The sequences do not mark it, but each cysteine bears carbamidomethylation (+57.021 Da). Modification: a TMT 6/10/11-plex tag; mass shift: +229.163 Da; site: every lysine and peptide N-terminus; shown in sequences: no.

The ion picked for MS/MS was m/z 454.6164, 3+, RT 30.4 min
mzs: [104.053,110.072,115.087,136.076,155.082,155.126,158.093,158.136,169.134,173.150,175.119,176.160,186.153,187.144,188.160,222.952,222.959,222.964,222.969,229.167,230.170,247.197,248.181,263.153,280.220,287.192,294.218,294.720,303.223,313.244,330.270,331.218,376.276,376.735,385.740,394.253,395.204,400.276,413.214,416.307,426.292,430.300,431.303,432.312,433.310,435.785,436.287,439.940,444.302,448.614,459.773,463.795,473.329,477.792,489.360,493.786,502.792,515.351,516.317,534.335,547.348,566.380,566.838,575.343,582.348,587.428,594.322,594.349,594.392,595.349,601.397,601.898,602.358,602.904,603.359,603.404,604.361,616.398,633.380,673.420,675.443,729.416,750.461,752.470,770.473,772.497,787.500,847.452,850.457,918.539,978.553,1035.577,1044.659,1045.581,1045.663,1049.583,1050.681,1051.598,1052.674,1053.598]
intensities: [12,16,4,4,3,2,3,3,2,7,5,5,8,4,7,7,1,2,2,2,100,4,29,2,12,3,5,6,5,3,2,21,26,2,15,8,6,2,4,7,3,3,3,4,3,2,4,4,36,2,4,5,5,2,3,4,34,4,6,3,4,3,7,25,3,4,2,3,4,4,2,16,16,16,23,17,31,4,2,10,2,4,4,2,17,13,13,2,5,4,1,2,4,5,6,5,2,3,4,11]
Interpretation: TIMPGTRK (confidence 95%)
Modifications: only the fixed ones
Formula: C54[13C]8H110N14[15N]2O15S
Calculated monoisotopic mass: 1360.8266 Da
Mass error: +0.5 ppm
Share of listed intensity explained: 42%
Bond coverage: 5 of 7
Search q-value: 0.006
Source protein: Four and a half LIM domains protein 2 (Fhl2, O70433)
Residues: 107-114
Organism: Mus musculus
Stretches of unproven order: P4-G5, T6-R7
Ions assigned: 376.276 is y_1; 787.500 is y_5; 394.253 is y_5²⁺; 918.539 is y_6; 459.773 is y_6²⁺; 516.317 is y_7²⁺; 331.218 is b_1; 444.302 is b_2; 575.343 is b_3; 729.416 is b_5; 493.786 is b_7²⁺; 515.351 is y_2-NH3; 616.398 is y_3-NH3; 673.420 is y_4-NH3; 770.473 is y_5-NH3; 385.740 is y_5-NH3²⁺; 426.292 is b_2-H2O; 303.223 is a_1; 416.307 is a_2; 547.348 is a_3; 448.614 is p-H2O³⁺; 104.053 is M immonium; 230.170 is intact tag

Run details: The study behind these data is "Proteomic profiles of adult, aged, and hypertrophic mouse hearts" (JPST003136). The biological source of the sample is Mus musculus. Protein cleavage by trypsin. Spectra from Q Exactive, fragmentation method HCD.